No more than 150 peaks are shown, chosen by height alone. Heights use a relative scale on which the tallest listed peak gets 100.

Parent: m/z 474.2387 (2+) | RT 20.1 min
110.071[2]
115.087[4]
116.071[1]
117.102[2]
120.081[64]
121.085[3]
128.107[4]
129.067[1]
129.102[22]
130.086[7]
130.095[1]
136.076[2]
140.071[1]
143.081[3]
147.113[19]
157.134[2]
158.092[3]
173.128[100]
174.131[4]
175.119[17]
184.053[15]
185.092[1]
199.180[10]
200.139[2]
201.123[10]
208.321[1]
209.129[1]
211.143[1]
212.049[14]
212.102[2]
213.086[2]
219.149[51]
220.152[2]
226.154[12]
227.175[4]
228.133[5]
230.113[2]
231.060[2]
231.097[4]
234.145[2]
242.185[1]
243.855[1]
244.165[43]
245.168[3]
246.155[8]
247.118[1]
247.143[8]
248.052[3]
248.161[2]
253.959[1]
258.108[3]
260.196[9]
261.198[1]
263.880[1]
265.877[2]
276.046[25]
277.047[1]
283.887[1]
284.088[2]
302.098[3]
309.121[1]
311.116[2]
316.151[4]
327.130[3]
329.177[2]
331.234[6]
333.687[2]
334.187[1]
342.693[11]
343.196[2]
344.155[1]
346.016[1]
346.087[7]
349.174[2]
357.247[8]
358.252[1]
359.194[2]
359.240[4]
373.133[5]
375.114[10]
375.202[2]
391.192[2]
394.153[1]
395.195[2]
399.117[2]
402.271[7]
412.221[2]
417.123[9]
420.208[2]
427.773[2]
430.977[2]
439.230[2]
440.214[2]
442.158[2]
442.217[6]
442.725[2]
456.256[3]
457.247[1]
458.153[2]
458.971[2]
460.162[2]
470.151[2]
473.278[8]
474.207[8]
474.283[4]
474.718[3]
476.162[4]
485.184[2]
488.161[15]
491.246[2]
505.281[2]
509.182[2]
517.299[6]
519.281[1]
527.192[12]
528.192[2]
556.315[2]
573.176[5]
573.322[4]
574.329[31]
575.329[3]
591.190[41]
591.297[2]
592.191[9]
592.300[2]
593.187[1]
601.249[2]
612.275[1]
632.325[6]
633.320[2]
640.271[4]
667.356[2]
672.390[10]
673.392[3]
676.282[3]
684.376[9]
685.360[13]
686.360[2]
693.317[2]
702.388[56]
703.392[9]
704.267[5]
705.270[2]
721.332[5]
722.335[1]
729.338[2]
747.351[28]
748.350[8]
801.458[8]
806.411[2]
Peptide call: SLDDDAALK [firm]
Mods: none
Mass error: +2.2 ppm
Bonds covered: 7 of 8
Observed mass: 946.463 Da
Order taken from the database: S1-L2
Peak labels:
129.102,y1-18
130.086,y1-17
147.113,y1
173.128,a2
174.131,a2 13C
201.123,b2
242.185,y2-18
258.108,int(DAA)
260.196,y2
261.198,y2 13C
302.098,int(DDA)
316.151,b3
331.234,y3
346.087,int(DDD)
373.133,int(DDAA)
402.271,y4
417.123,int(DDDA)
517.299,y5
632.325,y6
729.338,y7-18
747.351,y7
748.350,y7 13C

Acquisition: For digestion, trypsin was used. The mass spectrometer used was Q Exactive, with HCD as the fragmentation method.